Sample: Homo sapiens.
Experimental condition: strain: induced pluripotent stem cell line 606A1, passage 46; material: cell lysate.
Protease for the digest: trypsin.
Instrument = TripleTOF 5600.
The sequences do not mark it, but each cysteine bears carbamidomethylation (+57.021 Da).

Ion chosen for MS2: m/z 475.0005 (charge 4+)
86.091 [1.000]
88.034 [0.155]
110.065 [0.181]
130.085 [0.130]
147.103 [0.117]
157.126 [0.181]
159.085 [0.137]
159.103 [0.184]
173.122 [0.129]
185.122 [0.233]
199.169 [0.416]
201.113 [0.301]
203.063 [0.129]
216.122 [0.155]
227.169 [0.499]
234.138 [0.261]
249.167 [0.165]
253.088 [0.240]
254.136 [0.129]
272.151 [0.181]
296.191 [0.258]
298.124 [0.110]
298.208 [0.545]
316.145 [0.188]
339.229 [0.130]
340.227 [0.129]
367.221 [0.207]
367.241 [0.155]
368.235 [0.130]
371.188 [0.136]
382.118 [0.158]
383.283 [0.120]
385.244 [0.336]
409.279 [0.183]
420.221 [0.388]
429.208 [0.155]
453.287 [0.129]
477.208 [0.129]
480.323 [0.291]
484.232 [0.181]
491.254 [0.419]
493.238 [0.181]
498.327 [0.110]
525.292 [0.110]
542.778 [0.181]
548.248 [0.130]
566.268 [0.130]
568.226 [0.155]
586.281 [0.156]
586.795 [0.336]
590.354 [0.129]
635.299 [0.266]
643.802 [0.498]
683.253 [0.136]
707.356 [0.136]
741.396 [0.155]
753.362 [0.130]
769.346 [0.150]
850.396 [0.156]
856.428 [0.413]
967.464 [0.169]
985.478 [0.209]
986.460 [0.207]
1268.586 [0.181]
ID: LIALSIDSVEDHLAWSK [99%]
Mods: none | Precursor error: -13.9 ppm | Matched intensity: 35% | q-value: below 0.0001 | Protein: Peroxiredoxin-6 (PRDX6, P30041) | Residues: 68-84
Peaks accounted for: 130.085: y1-NH3, 298.208: b3, 385.244: internal-IALS, 420.221: y3, 480.323: b5-H2O, 484.232: y8-H2O^2, 491.254: y4, 493.238: y8^2, 498.327: b5, 542.778: y9^2, 586.281: y10^2, 635.299: y11-NH3^2, 643.802: y11^2, 741.396: y6, 856.428: y7, 967.464: y8-H2O, 985.478: y8, 1268.586: y11-H2O